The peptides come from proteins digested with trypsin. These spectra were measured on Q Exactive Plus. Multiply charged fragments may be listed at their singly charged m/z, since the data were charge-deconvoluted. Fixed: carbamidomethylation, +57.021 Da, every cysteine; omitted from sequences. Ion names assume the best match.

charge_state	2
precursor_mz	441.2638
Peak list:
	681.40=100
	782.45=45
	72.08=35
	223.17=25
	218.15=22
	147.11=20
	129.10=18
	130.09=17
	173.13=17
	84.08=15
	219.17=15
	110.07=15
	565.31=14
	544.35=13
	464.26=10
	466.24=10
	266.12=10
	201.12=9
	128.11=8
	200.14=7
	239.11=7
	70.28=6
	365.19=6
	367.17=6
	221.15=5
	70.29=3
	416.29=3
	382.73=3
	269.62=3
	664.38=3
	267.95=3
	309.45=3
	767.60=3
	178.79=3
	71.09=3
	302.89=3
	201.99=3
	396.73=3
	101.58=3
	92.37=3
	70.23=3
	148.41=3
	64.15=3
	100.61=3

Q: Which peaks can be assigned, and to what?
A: 147.11 [y1 +K], 218.15 [y2 +A], 416.29 [y4 +VV], 544.35 [y5 +Q], 681.40 [y6 +H], 782.45 [y7 +T], 201.12 [b2 +VT], 466.24 [b4 +HQ], 565.31 [b5 +V], 664.38 [b6 +V], 129.10 [y1-H2O], 130.09 [y1-NH3], 200.14 [y2-H2O], 382.73 [y7-H2O²⁺], 173.13 [a2], 239.11 [int TH], 266.12 [int HQ], 365.19 [int HQV], 367.17 [int THQ], 464.26 [int HQVV], 72.08 [Imm-V], 84.08 [Imm-K-NH3], 110.07 [Imm-H]

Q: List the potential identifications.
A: VTHQVVAK
Probability: 99%

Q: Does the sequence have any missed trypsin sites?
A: Zero.

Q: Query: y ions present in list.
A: y1, y2, y4, y5, y6 and y7.

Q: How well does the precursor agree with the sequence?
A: The mass error is 0.0 ppm, as the calculated m/z is 441.2638.